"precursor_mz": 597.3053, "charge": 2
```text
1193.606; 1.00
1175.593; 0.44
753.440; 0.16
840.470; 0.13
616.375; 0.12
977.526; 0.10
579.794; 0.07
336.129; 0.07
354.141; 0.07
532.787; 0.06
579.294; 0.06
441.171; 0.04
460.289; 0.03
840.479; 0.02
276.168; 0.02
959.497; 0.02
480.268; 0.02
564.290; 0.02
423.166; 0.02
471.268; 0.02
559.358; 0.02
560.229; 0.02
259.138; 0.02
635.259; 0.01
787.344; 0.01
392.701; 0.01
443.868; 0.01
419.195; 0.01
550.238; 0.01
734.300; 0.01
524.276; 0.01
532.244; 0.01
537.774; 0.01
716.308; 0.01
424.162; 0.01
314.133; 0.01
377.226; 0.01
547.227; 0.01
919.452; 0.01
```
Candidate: ESHSHGVAITR (confidence 0.99)
Modified residues: none
Chemical formula: C49H80N18O17
Theoretical neutral mass: 1192.5949 Da
Mass error: +1.0 ppm
Matched intensity: 71%
From protein: Inosine-5'-monophosphate dehydrogenase (guaB, Q577G1)
Organism: Brucella abortus
Measured neutral mass: 1192.596 Da
Peak labels: 276.168 [y2] | 460.289 [y4] | 559.358 [y5] | 616.375 [y6] | 753.440 [y7] | 377.226 [y7^2+] | 840.470 [y8] | 977.526 [y9] | 532.787 [y10^2+] | 354.141 [b3] | 441.171 [b4] | 635.259 [b6] | 259.138 [y2-NH3] | 480.268 [y9-H2O^2+] | 524.276 [y10-NH3^2+] | 336.129 [b3-H2O] | 423.166 [b4-H2O] | 560.229 [b5-H2O] | 716.308 [b7-H2O] | 787.344 [b8-H2O] | 1193.606 [parent]

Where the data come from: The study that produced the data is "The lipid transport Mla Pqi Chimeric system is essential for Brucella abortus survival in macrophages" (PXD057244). Species sampled: Brucella abortus. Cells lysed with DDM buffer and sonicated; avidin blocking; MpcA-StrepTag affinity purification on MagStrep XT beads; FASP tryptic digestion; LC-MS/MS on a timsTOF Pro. Sample details: material: cell lysate; extract: Strep-tag affinity pull-down of MpcA (MagStrep XT beads). Proteolysis: trypsin. The instrument was timsTOF Pro.